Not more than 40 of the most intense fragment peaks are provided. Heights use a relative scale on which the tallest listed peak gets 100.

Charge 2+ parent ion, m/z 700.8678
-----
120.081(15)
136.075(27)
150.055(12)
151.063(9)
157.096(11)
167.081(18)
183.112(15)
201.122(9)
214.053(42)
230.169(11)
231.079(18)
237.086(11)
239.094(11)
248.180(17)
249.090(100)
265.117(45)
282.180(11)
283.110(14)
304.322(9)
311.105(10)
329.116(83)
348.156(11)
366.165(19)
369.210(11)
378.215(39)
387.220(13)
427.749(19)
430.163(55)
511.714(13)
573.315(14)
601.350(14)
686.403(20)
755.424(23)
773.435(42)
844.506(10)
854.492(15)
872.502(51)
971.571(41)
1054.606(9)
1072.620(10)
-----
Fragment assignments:
* 329.116 = y2 +M(ox)Y
* 430.163 = y3 +T
* 573.315 = b4
* 686.403 = b5 +L
* 773.435 = b6 +S
* 872.502 = b7 +V
* 971.571 = b8 +V
* 1072.620 = b9 +T
* 265.117 = y2-CH4SO
* 311.105 = y2-H2O
* 366.165 = y3-CH4SO
* 755.424 = b6-H2O
* 854.492 = b7-H2O
* 1054.606 = b9-H2O
* 844.506 = a7
* 183.112 = int(LS-H2O)
* 201.122 = int(LS)
* 231.079 = int(TM(ox)-H2O)
* 249.090 = int(TM(ox))
* 348.156 = int(VTM(ox))
* 387.220 = int(SVVT)
* 136.075 = imm. Y
* 230.169 = cleaved tag
Candidates, best first:
- (tmt)-GQGTLSVVTM(ox)Y [0.99]
Modified residues: a TMT 6/10/11-plex tag on the N-terminus and oxidation on M10
Explained intensity: 70%
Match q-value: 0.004
Source protein: Complement C3 (C3, P01024)
Residues: 1338-1348
Organism: Homo sapiens
Neutral mass: 1399.721 Da
Specificity: one end was not made by the enzyme
Stretches of unproven order: G1-T4, M10-Y11

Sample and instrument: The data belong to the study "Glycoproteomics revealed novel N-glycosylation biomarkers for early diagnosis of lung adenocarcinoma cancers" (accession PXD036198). The sample originates from Homo sapiens. Sample details: material: blood plasma; extract: HILIC-enriched N-glycopeptides, deglycosylated with PNGase F; mixed groups: stage I lung adenocarcinoma and healthy controls. Enzyme: trypsin. Instrument: Q Exactive HF; fragmentation: HCD.